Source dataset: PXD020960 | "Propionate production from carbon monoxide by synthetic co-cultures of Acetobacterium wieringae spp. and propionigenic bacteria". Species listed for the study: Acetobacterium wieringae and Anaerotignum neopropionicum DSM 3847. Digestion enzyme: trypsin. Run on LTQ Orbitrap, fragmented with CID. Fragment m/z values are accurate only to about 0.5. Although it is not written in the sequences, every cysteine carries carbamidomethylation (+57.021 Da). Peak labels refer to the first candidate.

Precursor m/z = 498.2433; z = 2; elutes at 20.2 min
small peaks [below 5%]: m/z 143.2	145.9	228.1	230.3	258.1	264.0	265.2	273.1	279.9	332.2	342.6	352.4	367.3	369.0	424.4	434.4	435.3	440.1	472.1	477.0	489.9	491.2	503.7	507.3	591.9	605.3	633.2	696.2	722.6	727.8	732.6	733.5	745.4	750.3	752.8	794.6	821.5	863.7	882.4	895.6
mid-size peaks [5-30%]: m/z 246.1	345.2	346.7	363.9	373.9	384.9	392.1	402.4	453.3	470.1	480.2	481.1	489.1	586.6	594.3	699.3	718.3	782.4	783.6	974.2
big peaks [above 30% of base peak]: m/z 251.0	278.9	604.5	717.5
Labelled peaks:
246.1: y2
345.2: y3
402.4: y4
604.5: y6
717.5: y7
278.9: b2
392.1: b3
507.3: b4
594.3: b5
750.3: b7
821.5: b8
228.1: y2-H2O
699.3: y7-H2O
633.2: b6-H2O
251.0: a2
605.3: y6 M+1
Candidate: DYIDSGVAR [0.99]
Mods: none
Error: +0.1 ppm
Matched intensity: 63%
Backbone bonds with an ion: 7 of 8
Source protein: 1-(5-phosphoribosyl)-5-[(5-phosphoribosylamino)methylideneamino] imidazole-4-carboxamide isomerase (hisA, A0A1F2PH45)
Stretches of unproven order: D1-Y2